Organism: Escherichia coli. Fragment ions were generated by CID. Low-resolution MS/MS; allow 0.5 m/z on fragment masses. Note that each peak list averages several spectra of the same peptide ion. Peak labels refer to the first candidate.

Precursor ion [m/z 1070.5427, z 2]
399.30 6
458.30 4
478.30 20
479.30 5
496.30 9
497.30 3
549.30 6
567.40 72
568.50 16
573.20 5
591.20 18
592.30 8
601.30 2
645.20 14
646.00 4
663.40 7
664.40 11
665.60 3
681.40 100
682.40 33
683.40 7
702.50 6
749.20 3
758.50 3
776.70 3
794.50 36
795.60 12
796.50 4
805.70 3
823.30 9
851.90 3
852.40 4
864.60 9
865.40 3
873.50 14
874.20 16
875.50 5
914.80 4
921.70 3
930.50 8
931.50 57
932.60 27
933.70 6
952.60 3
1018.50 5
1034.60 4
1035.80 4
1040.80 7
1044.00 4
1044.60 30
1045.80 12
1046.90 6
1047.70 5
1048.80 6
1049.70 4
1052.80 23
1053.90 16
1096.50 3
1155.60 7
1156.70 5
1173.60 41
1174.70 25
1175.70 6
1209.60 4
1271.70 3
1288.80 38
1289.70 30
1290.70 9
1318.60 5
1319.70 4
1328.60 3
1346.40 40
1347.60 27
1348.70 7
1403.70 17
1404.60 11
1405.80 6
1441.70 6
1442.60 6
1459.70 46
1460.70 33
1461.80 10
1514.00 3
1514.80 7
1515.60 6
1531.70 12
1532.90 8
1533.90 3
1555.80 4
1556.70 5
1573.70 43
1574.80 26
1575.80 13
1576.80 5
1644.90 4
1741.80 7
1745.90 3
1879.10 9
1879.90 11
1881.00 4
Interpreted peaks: 399.30 -> y3+, 567.40 -> y5+, 681.40 -> y6+, 794.50 -> y7+, 931.50 -> y8+, 1044.60 -> y9+, 1173.60 -> y10+, 1288.80 -> y11+, 645.20 -> y11++, 1403.70 -> y12+, 702.50 -> y12++, 1531.70 -> y13+, 1644.90 -> y14+, 823.30 -> y14++, 1745.90 -> y15+, 873.50 -> y15++, 496.30 -> b5+, 852.40 -> b8+, 1096.50 -> b10+, 1209.60 -> b11+, 1459.70 -> b13+, 1573.70 -> b14+, 1741.80 -> b16+, 1879.10 -> b17+, 549.30 -> y5-H2O+, 663.40 -> y6-H2O+, 664.40 -> y6-NH3+, 1155.60 -> y10-H2O+, 1271.70 -> y11-NH3+, 1514.80 -> y13-NH3+, 864.60 -> y15-H2O++, 478.30 -> b5-H2O+, 1328.60 -> b12-H2O+, 1441.70 -> b13-H2O+, 1555.80 -> b14-H2O+, 1556.70 -> b14-NH3+, 497.30 -> b5+ isotope, 568.50 -> y5+ isotope, 665.60 -> y6-NH3+ isotope, 682.40 -> y6+ isotope, 795.60 -> y7+ isotope, 932.60 -> y8+ isotope, 1174.70 -> y10+ isotope, 1289.70 -> y11+ isotope, 1404.60 -> y12+ isotope, 1442.60 -> b13-H2O+ isotope, 1460.70 -> b13+ isotope, 1574.80 -> b14+ isotope, 1879.90 -> b17+ isotope
Best candidate: Q[Gln->pyro-Glu]GLITLQDDELHINPAHSR
How sure: 99%
Close rivals: none in contention
Modifications: cyclisation to pyroglutamate on Q1
Monoisotopic mass: 2139.0709 Da
Source protein: Glycerol-3-phosphate acyltransferase (plsB, P0A7A7)
Taxon: Escherichia coli
Order taken from the database: Q1-I4, P15-A16, S18-R19